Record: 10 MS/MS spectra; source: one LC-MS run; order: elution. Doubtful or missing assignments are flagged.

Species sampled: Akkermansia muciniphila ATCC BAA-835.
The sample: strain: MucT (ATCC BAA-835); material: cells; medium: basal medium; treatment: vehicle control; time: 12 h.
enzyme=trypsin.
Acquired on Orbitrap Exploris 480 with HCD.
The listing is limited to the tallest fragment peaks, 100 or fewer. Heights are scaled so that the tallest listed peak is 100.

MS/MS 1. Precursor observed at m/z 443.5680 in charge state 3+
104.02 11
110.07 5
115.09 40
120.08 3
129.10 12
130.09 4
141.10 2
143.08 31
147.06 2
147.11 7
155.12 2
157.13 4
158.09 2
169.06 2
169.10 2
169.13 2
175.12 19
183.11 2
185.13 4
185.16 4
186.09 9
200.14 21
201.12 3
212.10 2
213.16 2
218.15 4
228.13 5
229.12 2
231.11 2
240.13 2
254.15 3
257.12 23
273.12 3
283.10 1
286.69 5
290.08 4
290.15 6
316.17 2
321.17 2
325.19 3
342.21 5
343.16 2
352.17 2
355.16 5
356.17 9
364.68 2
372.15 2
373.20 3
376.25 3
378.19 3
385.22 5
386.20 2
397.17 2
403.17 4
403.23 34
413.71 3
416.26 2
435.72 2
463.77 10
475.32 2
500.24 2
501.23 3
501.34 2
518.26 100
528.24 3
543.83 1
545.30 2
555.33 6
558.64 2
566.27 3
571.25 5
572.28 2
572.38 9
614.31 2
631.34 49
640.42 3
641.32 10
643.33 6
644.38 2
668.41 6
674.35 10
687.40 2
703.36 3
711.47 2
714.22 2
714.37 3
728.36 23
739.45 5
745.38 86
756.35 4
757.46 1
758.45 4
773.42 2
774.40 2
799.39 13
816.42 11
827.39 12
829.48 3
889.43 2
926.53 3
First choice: C[Propionamide]DLPAADPVKTK, toss-up
Matched peaks: 129.10 y1-H2O; 130.09 y1-NH3; 147.06 a1; 147.11 y1; 286.69 y5²⁺; 290.08 b2; 376.25 y3; 403.17 b3; 463.77 y9²⁺; 475.32 y4; 571.25 b5; 572.38 y5; 687.40 y6; 758.45 y7; 829.48 y8; 926.53 y9

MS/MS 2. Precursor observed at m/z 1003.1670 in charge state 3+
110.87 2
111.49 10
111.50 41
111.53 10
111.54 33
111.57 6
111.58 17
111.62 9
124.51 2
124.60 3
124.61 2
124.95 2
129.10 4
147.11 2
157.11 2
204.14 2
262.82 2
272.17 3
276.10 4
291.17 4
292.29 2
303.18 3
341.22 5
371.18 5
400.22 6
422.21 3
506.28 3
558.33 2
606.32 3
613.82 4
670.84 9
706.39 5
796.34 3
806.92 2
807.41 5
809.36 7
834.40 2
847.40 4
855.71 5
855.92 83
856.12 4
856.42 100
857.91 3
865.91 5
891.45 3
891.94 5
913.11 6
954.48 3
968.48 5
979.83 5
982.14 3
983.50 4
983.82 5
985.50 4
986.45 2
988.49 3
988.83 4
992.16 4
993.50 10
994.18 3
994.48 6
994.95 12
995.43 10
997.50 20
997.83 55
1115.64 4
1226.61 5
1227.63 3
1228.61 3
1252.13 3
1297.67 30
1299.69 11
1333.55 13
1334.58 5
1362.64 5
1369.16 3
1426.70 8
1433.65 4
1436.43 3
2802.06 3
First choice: RKPSC[Propionamide]RPVSEESPADAPGQLTSHYAPR, long shot
Matched peaks: 157.11 y1-H2O; 272.17 y2; 400.22 b6²⁺; 506.28 y4; 606.32 b10²⁺; 613.82 y11²⁺; 670.84 b11²⁺; 834.40 y16²⁺; 847.40 b15-NH3²⁺; 855.92 b15²⁺; 856.42 b15²⁺ iso1; 891.45 b16²⁺; 968.48 b18²⁺; 997.50 prec-NH3³⁺; 997.83 prec-NH3³⁺ iso1; 1226.61 y11; 1297.67 y12

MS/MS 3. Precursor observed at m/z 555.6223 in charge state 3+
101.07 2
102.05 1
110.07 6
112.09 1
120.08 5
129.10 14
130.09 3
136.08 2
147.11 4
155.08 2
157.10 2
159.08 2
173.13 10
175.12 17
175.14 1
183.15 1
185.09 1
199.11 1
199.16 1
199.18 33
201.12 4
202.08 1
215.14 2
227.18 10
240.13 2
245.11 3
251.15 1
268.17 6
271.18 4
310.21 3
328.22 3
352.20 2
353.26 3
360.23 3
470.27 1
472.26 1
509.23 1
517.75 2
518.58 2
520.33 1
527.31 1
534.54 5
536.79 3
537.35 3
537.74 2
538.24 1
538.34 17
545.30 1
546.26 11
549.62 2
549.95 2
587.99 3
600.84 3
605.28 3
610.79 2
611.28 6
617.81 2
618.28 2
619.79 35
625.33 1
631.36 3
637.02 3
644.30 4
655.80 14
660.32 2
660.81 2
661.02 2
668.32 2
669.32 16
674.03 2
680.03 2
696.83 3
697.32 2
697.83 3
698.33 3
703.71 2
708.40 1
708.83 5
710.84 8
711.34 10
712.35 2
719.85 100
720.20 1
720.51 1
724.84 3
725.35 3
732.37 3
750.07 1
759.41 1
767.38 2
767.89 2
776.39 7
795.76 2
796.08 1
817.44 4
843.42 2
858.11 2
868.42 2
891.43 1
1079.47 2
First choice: LITVFGC[Propionamide]GGDRDRGK, likely
Matched peaks: 112.09 imm. R-NH3; 120.08 imm. F; 129.10 y1-H2O; 130.09 y1-NH3; 147.11 y1; 173.13 internal TV-CO; 199.18 a2; 201.12 internal TV; 215.14 internal IT; 227.18 b2; 310.21 b3-H2O; 328.22 b3; 360.23 y3; 509.23 y9-NH3²⁺; 517.75 y9²⁺; 537.74 y10-NH3²⁺; 546.26 y10²⁺; 549.62 prec-H2O³⁺; 549.95 prec-NH3³⁺; 610.79 y11-H2O²⁺; 611.28 y11-NH3²⁺; 619.79 y11²⁺; 631.36 y5; 660.32 y12-H2O²⁺; 660.81 y12-NH3²⁺; 669.32 y12²⁺; 710.84 y13-H2O²⁺; 711.34 y13-NH3²⁺; 719.85 y13²⁺; 767.38 y14-H2O²⁺; 767.89 y14-H2O²⁺ iso1; 776.39 y14²⁺

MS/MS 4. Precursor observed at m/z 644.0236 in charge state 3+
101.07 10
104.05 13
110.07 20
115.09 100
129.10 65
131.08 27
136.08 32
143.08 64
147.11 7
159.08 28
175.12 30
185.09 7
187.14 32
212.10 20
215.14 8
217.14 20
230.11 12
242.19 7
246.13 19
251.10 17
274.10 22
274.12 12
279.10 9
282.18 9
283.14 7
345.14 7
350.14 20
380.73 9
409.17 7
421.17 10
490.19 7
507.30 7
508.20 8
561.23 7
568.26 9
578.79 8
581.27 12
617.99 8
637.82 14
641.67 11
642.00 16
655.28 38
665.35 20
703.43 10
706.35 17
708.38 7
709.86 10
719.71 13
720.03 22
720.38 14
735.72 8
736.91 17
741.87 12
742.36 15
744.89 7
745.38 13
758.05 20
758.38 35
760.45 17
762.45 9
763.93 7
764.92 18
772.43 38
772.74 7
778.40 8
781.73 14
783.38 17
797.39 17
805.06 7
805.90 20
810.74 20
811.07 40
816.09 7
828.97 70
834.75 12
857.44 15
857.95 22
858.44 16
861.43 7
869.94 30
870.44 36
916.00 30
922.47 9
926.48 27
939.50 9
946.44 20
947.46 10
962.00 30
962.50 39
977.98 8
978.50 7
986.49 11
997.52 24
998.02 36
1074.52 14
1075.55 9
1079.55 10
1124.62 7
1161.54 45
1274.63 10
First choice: VC[Propionamide]LALRQPSMGPVFGRK, toss-up
Matched peaks: 101.07 imm. Q; 104.05 imm. M; 129.10 y1-H2O; 147.11 y1; 246.13 a2; 274.12 b2; 380.73 y7²⁺; 507.30 y4; 703.43 y6; 736.91 y13²⁺; 760.45 y7; 763.93 y14-NH3²⁺; 772.43 y14²⁺; 828.97 y15²⁺; 916.00 y16²⁺

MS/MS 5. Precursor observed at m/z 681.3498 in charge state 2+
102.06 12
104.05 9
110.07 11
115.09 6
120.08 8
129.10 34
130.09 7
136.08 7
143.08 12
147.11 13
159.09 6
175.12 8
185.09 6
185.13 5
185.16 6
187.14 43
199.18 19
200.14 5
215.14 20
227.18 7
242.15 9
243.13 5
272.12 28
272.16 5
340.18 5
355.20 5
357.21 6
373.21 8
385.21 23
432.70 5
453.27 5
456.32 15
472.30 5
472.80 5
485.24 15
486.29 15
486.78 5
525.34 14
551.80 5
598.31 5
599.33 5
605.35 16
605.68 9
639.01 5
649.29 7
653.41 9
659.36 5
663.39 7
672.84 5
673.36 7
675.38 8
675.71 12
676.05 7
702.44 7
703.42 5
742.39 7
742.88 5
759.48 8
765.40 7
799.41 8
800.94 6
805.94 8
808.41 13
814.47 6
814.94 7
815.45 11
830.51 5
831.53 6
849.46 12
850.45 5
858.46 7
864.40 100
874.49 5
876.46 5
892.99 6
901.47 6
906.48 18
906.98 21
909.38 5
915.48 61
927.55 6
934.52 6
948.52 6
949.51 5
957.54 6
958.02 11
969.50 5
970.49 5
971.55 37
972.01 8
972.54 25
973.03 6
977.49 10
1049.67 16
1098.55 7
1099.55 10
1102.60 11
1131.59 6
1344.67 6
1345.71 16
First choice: AAELLPSFSRPC[Propionamide], long shot
Matched peaks: 102.06 imm. E; 115.09 a2; 120.08 imm. F; 143.08 b2; 272.12 b3; 357.21 a4; 385.21 b4; 432.70 y7²⁺; 672.84 prec-NH3²⁺; 864.40 y7; 977.49 y8

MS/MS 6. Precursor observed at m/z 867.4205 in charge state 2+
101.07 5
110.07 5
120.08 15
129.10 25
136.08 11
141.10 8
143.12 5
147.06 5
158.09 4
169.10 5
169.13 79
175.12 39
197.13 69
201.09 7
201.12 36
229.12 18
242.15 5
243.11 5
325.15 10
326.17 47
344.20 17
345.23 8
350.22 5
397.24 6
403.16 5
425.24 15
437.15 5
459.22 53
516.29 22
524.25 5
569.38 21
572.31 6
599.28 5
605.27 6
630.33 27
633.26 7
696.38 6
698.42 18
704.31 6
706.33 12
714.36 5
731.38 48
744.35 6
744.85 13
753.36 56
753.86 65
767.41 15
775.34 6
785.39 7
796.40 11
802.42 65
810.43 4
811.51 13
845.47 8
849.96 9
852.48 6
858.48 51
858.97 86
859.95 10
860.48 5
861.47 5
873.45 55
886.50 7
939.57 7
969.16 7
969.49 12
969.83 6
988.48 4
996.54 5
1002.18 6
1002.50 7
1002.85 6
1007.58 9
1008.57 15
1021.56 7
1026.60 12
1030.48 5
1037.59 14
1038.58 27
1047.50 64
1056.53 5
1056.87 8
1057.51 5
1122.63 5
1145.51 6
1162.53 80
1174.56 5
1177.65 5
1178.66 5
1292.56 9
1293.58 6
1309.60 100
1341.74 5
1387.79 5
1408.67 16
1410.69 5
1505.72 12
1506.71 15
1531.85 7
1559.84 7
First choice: DLPVFDC[Propionamide]AATNGNGIR, very likely
Matched peaks: 120.08 imm. F; 158.09 y1-NH3; 169.13 internal PV-CO; 175.12 y1; 197.13 internal PV; 201.12 a2; 229.12 b2; 326.17 b3; 344.20 internal PVF; 345.23 y3; 397.24 a4; 425.24 b4; 437.15 internal FDC[Propionamide]; 459.22 internal PVFD; 516.29 y5; 524.25 y10²⁺; 572.31 b5; 630.33 y6; 704.31 internal PVFDC[Propionamide]A; 731.38 y7; 744.85 y14-NH3²⁺; 753.36 y14²⁺; 753.86 y14²⁺ iso1; 785.39 y8-NH3; 802.42 y8; 873.45 y9; 1030.48 y10-NH3; 1047.50 y10; 1145.51 y11-NH3; 1162.53 y11; 1292.56 y12-NH3; 1309.60 y12; 1408.67 y13; 1505.72 y14; 1506.71 y14 iso1

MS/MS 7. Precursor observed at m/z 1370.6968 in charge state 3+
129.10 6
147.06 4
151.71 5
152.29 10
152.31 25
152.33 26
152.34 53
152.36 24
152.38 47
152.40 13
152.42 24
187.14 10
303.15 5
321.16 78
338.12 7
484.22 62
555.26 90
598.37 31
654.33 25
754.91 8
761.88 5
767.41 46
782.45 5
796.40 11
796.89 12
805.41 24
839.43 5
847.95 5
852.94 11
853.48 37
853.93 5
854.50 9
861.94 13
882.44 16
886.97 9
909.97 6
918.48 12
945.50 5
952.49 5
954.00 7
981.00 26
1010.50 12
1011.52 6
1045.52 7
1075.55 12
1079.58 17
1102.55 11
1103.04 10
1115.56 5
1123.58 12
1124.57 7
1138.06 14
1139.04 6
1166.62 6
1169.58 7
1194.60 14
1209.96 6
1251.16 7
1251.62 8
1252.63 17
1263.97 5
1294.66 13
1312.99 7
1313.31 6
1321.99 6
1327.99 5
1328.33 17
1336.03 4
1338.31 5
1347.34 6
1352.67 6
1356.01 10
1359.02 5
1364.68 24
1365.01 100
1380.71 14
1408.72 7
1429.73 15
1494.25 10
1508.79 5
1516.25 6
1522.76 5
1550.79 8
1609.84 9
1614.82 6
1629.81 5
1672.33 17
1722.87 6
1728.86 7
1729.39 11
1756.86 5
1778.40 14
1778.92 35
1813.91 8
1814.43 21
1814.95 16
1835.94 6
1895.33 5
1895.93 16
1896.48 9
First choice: TIGAVRPSAPESQNNSLLANEGMYTKKELQDLVAYC[Propionamide]K, likely
Matched peaks: 129.10 y1-H2O; 187.14 a2; 303.15 y2-H2O; 321.16 y2; 338.12 internal YC[Propionamide]; 484.22 y3; 555.26 y4; 598.37 b6; 654.33 y5; 754.91 y12²⁺; 761.88 b15²⁺; 767.41 y6; 782.45 b8; 796.40 b16-H2O²⁺; 796.89 b16-NH3²⁺; 805.41 b16²⁺; 852.94 b17-H2O²⁺; 853.48 b9; 861.94 b17²⁺; 882.44 y7; 886.97 y14²⁺; 909.97 b18-NH3²⁺; 918.48 b18²⁺; 945.50 b19-NH3²⁺; 952.49 y15²⁺; 954.00 b19²⁺; 981.00 y16²⁺; 1010.50 y8; 1045.52 y17²⁺; 1075.55 b21²⁺; 1079.58 b11; 1102.55 y18²⁺; 1123.58 y9; 1138.06 y19²⁺; 1166.62 b12; 1169.58 b23²⁺; 1194.60 y20²⁺; 1251.16 y21²⁺; 1252.63 y10; 1294.66 b13; 1364.68 prec-H2O³⁺; 1365.01 prec-NH3³⁺; 1380.71 y11; 1408.72 b14; 1429.73 b27²⁺; 1494.25 b28²⁺; 1516.25 y26²⁺; 1522.76 b15; 1550.79 b29²⁺; 1609.84 y13; 1614.82 b30²⁺; 1672.33 b31²⁺; 1722.87 b17; 1728.86 b32²⁺; 1756.86 y31²⁺; 1778.40 b33²⁺; 1813.91 b34²⁺; 1814.43 b34²⁺ iso1; 1835.94 b18

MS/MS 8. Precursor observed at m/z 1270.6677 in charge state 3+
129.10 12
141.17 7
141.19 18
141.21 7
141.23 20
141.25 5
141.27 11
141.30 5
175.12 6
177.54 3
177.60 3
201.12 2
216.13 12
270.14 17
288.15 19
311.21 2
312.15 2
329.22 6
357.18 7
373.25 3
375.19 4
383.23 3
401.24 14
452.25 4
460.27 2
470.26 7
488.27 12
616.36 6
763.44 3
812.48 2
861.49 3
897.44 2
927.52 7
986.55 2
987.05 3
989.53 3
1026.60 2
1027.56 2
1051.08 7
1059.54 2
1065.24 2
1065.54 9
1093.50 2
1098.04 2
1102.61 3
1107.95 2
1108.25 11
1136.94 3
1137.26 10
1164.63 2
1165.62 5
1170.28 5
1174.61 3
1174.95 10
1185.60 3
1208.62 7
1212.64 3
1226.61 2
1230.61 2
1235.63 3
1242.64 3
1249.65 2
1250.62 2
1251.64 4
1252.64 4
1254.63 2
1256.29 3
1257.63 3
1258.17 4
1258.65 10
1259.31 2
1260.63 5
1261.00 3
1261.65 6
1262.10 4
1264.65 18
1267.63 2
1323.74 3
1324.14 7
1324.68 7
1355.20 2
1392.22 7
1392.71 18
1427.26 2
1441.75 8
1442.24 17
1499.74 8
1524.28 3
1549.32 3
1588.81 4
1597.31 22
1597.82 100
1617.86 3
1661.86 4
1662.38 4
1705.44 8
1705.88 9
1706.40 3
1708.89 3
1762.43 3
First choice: none found

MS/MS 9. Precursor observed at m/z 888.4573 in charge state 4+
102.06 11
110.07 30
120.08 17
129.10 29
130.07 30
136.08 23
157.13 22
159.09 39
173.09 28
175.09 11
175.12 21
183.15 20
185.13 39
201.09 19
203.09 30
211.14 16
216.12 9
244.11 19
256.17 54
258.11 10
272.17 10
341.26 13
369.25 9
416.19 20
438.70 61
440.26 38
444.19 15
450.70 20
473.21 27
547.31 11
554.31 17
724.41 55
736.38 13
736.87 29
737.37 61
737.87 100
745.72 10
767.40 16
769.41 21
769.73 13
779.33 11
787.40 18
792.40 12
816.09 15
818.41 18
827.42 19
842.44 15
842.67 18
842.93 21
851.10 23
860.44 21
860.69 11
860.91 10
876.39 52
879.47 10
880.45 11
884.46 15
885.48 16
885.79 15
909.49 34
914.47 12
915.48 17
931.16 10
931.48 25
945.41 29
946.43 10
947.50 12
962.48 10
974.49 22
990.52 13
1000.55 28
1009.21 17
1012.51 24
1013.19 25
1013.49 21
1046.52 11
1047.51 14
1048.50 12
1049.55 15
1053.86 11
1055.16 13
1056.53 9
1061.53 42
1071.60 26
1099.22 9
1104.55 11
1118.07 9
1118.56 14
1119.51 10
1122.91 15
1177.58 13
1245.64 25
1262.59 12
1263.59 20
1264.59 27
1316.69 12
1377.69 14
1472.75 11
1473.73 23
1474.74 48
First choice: LAALFDEHGALDRLQGFVSGHAC[Propionamide]ALYGLNPPAR, toss-up
Matched peaks: 102.06 imm. E; 110.07 imm. H; 120.08 imm. F; 136.08 imm. Y; 157.13 a2; 175.12 y1; 185.13 b2; 256.17 b3; 341.26 a4; 369.25 b4; 440.26 y4; 554.31 y5; 724.41 y7; 745.72 b21³⁺; 769.41 b22³⁺; 827.42 b23³⁺; 851.10 b24³⁺; 885.48 y25³⁺; 931.16 y26³⁺; 1000.55 y9; 1012.51 y28³⁺; 1049.55 b20²⁺; 1061.53 y29³⁺; 1071.60 y10; 1099.22 y30³⁺; 1118.07 b21²⁺; 1118.56 b21²⁺ iso1; 1122.91 y31³⁺; 1245.64 y11; 1316.69 y12

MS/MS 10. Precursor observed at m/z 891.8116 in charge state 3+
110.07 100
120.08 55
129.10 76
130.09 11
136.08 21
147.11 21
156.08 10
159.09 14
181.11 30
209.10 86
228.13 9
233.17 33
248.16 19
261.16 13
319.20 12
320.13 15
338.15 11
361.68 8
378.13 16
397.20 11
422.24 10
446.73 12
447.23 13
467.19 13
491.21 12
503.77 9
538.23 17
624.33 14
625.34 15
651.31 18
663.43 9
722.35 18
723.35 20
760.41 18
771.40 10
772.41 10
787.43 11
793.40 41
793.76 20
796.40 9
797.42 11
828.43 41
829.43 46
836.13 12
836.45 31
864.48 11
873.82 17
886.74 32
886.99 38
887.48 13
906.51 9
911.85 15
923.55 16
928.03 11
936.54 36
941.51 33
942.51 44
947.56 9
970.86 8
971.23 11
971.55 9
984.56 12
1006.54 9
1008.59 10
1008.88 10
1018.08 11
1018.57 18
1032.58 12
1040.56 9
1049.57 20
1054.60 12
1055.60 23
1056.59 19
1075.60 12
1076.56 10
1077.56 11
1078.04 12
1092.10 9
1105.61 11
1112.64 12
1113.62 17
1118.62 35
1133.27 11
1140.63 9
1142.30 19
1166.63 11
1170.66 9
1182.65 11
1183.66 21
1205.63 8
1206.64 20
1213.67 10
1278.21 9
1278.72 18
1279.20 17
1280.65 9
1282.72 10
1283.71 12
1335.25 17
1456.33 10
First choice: LFDDFYPLKDNGPNIFIKIFQK picked at isotope +1, likely
Matched peaks: 120.08 imm. F; 129.10 y1-H2O; 130.09 y1-NH3; 136.08 imm. Y; 147.11 y1; 233.17 a2; 261.16 b2; 422.24 y3; 491.21 b4; 663.43 y5; 923.55 y7; 928.03 y16-NH3²⁺; 936.54 y16²⁺; 1018.08 y17²⁺; 1140.63 y19-NH3²⁺; 1206.64 y20²⁺